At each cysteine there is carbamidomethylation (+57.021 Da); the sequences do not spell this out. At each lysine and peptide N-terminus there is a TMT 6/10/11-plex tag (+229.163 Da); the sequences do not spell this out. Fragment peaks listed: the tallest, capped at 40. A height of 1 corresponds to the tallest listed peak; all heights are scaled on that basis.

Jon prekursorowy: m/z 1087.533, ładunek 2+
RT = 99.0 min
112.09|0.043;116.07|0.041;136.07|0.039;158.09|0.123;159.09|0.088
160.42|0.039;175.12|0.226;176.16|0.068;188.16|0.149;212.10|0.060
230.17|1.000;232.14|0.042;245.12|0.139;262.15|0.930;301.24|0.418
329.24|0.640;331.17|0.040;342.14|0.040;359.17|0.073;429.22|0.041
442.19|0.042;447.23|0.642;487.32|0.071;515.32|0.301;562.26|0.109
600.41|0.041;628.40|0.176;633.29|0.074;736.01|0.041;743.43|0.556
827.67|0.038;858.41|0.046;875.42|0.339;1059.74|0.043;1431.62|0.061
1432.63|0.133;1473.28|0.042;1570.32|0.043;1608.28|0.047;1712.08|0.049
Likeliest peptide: VWLDPNETN(+0.98)EIAN(+0.98)ANSR
How sure: probable
Next best: VWLDPN(+0.98)ETNEIAN(+0.98)ANSR - unlikely; VWLDPNETN(+0.98)EIANAN(+0.98)SR - unlikely
Localization is not certain.
Modified residues: deamidation on N9 and deamidation on N13
Elemental formula: C90[13C]4H145N24[15N]O34
Intensity explained: 86%
Protein match: Large ribosomal subunit protein eL19 (RPL19, P84098)
Location: 22-38
Order not fixed by the main ion series: P5-N9, E10-I11, A14-N15
Peak annotations for the first candidate:
112.09|0.043 = R-NH3 immonium;116.07|0.041 = none;136.07|0.039 = none;158.09|0.123 = y1-NH3;159.09|0.088 = W immonium
160.42|0.039 = none;175.12|0.226 = y1;176.16|0.068 = none;188.16|0.149 = none;212.10|0.060 = int(PN)
230.17|1.000 = cleaved tag;232.14|0.042 = none;245.12|0.139 = y2-NH3;262.15|0.930 = y2;301.24|0.418 = a1
329.24|0.640 = b1;331.17|0.040 = none;342.14|0.040 = none;359.17|0.073 = y3-NH3;429.22|0.041 = y4-H2O
442.19|0.042 = int(PNET);447.23|0.642 = y4;487.32|0.071 = a2;515.32|0.301 = b2;562.26|0.109 = y5
600.41|0.041 = a3;628.40|0.176 = b3;633.29|0.074 = y6;736.01|0.041 = none;743.43|0.556 = b4
827.67|0.038 = none;858.41|0.046 = none;875.42|0.339 = y8;1059.74|0.043 = none;1431.62|0.061 = none
1432.63|0.133 = none;1473.28|0.042 = none;1570.32|0.043 = none;1608.28|0.047 = none;1712.08|0.049 = none

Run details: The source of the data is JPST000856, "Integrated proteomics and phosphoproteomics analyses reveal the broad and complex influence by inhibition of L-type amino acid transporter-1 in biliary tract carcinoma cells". Organism: Homo sapiens. Recorded for this sample: strain: KKU-100; material: biliary tract cancer cells; extract: whole proteome. Protease: trypsin. Note that the instrument was Q Exactive.